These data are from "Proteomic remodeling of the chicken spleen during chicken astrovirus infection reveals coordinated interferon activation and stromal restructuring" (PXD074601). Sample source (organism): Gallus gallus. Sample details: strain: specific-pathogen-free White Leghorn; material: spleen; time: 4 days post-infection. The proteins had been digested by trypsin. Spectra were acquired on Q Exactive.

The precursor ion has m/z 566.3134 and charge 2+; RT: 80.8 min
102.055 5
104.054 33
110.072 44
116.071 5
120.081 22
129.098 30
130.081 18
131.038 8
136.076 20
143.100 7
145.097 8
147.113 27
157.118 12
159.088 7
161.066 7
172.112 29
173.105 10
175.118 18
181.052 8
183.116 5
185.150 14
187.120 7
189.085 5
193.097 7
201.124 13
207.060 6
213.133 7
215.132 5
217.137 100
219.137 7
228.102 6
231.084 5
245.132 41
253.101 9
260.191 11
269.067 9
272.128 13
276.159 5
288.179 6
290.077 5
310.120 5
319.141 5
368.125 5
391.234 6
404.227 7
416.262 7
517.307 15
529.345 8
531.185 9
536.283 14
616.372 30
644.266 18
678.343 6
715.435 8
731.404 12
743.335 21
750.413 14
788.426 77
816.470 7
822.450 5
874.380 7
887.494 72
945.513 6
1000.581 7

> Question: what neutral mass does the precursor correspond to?
1130.612 Da, i.e. (m/z − 1.00728) × 2.

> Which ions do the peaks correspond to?
175.118 is y1+ +R; 404.227 is y3+ +QT; 517.307 is y4+ +I; 616.372 is y5+ +V; 731.404 is y6+ +D; 788.426 is y7+ +G; 887.494 is y8+ +V; 1000.581 is y9+ +L; 245.132 is b2+ +ML; 217.137 is a2+; 104.054 is immonium M

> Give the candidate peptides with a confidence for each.
MLVGDVIQTR, 0.99
Probably co-isolated: HDDYLVMLK (2+, m/z 567.29): 147.113 is y1+; 391.234 is y3+; 531.185 is b4+; 644.266 is b5+; 743.335 is b6+; 874.380 is b7+